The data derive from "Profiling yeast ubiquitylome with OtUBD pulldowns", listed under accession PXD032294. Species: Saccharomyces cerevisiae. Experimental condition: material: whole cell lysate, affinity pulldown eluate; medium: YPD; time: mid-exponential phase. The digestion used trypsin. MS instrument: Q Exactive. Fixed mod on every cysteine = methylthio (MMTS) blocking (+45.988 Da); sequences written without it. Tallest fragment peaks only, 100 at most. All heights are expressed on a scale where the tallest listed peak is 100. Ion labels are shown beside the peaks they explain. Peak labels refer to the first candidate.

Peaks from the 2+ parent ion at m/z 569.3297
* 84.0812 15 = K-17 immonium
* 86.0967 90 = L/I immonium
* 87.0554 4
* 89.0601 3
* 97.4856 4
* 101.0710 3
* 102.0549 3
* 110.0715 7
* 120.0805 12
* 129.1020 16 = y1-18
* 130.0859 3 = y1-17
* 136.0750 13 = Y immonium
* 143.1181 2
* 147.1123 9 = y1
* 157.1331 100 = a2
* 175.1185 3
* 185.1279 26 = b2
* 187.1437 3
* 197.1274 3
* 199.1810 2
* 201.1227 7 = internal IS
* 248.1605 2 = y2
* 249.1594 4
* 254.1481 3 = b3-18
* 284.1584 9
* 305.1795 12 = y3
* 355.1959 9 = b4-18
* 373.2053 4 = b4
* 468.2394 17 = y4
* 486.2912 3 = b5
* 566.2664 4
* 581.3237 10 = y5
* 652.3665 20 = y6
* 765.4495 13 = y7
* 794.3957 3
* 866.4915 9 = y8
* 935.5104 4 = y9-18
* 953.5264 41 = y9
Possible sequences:
* AISTLALYGTK | 0.99
Elemental formula: C52H88N12O16
Monoisotopic mass: 1136.6441 Da
Precursor mass error: +0.6 ppm
Backbone bonds with an ion: 9 of 10
Protein's organism: Saccharomyces cerevisiae
Observed mass: 1136.645 Da
Order not fixed by the main ion series: A1-I2